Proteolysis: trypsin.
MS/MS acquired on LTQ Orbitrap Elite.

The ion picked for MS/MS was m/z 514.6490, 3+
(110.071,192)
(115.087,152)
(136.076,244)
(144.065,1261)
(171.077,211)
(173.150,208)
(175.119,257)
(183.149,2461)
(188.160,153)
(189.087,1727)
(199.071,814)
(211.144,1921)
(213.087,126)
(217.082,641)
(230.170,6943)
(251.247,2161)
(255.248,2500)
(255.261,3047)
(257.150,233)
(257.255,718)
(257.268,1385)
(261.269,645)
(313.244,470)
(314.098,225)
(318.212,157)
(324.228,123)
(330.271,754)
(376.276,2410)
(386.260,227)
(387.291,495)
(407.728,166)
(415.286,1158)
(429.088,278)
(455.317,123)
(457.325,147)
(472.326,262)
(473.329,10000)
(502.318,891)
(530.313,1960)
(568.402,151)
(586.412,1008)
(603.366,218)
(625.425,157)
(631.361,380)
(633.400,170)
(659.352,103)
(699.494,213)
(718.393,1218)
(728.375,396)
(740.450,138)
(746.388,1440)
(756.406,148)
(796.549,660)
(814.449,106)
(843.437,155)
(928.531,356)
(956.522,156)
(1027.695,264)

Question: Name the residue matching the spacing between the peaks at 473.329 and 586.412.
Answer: Spacing 113.083 -> leucine or isoleucine (L/I), residue mass 113.084.

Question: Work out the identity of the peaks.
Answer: 189.087 -> a_2; 199.071 -> b_2-H2O; 217.082 -> b_2; 230.170 -> whole tag; 314.098 -> b_3-H2O; 324.228 -> internal-PLL; 376.276 -> y_1; 455.317 -> y_2-H2O; 473.329 -> y_2; 530.313 -> internal-DGK(+229.16); 568.402 -> y_3-H2O; 586.412 -> y_3; 625.425 -> internal-GK(+229.16)PL; 631.361 -> internal-TDGK(+229.16); 699.494 -> y_4; 718.393 -> a_5; 728.375 -> b_5-H2O; 746.388 -> b_5; 796.549 -> y_5; 843.437 -> b_6; 928.531 -> a_7; 956.522 -> b_7

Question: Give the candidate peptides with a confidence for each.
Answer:
- DTDGK(+229.16)PLLPK(+229.16) - almost certain, 99%

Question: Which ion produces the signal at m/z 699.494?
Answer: m/z 699.494 represents y_4, namely the last 4 residues (LLPK), charge 1+.